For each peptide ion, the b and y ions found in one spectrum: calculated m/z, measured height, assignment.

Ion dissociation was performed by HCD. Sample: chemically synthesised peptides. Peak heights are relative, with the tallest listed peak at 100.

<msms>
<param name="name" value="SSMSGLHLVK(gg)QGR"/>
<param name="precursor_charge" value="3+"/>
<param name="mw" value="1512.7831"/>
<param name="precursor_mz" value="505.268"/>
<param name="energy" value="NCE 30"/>
<productMz>175.071 175.119 232.140 306.112 360.199 407.748 476.278 532.820 561.331 602.337 604.847 670.367 701.405 713.883 814.489 951.548</productMz>
<intensity>21 3 3 1 7 1 28 5 21 18 100 79 22 20 19 7</intensity>
<annotation>"b2" "y1" "y2" "b3" "y3" "y6(2+)" "y7(2+)" "y8(2+)" "y9(2+)" "y4" "y10(2+)" "y11(2+)" "y5" "y12(2+)" "y6" "y7"</annotation>
</msms>

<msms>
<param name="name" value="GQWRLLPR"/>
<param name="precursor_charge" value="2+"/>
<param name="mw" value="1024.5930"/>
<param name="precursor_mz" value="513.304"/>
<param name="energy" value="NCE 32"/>
<productMz>175.119 186.087 272.172 327.724 372.167 385.256 420.764 426.248 484.793 498.340 528.268 641.352 654.441 754.436 840.520 851.489</productMz>
<intensity>57 47 65 3 5 32 17 2 4 59 29 20 2 100 2 20</intensity>
<annotation>"y1" "b2" "y2" "y5(2+)" "b3" "y3" "y6(2+)" "b7(2+)" "y7(2+)" "y4" "b4" "b5" "y5" "b6" "y6" "b7"</annotation>
</msms>

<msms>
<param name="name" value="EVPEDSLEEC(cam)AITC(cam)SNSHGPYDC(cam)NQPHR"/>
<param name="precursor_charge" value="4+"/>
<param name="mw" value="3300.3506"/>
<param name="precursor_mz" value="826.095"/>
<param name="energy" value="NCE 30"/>
<productMz>175.119 229.118 406.185 409.231 610.246 622.267 643.929 681.623 690.797 734.313 791.334 811.363 834.850 882.369 899.399 914.866 926.390 965.389 1021.931 1025.087 1028.442 1106.960 1137.465 1186.506 1201.987 1243.527 1266.508 1380.586</productMz>
<intensity>9 8 4 18 3 6 10 3 9 6 7 12 21 4 3 31 5 100 36 18 3 2 17 5 7 11 8 3</intensity>
<annotation>"y1" "b2" "y6(2+)" "y3" "y15(3+)" "y10(2+)" "y16(3+)" "y17(3+)" "y11(2+)" "y12(2+)" "y13(2+)" "y6" "y14(2+)" "y22(3+)" "b8" "y15(2+)" "y7" "y16(2+)" "y17(2+)" "y26(3+)" "b9" "b20(2+)" "y19(2+)" "y9" "y20(2+)" "y10" "y21(2+)" "y11"</annotation>
</msms>

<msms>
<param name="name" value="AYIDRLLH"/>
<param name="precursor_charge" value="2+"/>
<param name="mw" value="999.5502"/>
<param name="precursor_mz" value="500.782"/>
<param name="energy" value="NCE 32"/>
<productMz>156.077 235.108 269.161 269.677 327.190 382.245 383.732 465.264 538.346 619.320 653.373 732.404 766.457 845.488 929.520</productMz>
<intensity>100 19 9 4 1 2 17 29 12 20 42 22 87 50 10</intensity>
<annotation>"y1" "b2" "y2" "y4(2+)" "y5(2+)" "y3" "y6(2+)" "y7(2+)" "y4" "b5" "y5" "b6" "y6" "b7" "y7"</annotation>
</msms>

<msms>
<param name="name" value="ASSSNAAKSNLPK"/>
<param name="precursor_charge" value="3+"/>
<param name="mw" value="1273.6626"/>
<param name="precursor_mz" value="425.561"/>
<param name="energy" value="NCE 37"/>
<productMz>147.113 159.076 244.166 343.713 357.250 379.232 414.751 447.183 471.772 515.288 558.325 558.804 602.320 686.420 757.457 828.494 942.537</productMz>
<intensity>26 21 100 1 5 3 6 5 5 10 25 6 1 16 21 12 5</intensity>
<annotation>"y1" "b2" "y2" "y6(2+)" "y3" "y7(2+)" "y8(2+)" "b5" "y9(2+)" "y10(2+)" "y5" "y11(2+)" "y12(2+)" "y6" "y7" "y8" "y9"</annotation>
</msms>

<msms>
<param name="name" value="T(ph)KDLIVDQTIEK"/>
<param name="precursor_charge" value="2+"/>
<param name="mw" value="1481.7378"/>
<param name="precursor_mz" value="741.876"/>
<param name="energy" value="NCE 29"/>
<productMz>147.113 276.155 389.239 490.287 618.346 651.369 733.373 832.441 945.525 1058.609 1173.636 1301.731</productMz>
<intensity>10 16 7 8 21 13 29 62 41 100 56 4</intensity>
<annotation>"y1" "y2" "y3" "y4" "y5" "y11(2+)" "y6" "y7" "y8" "y9" "y10" "y11"</annotation>
</msms>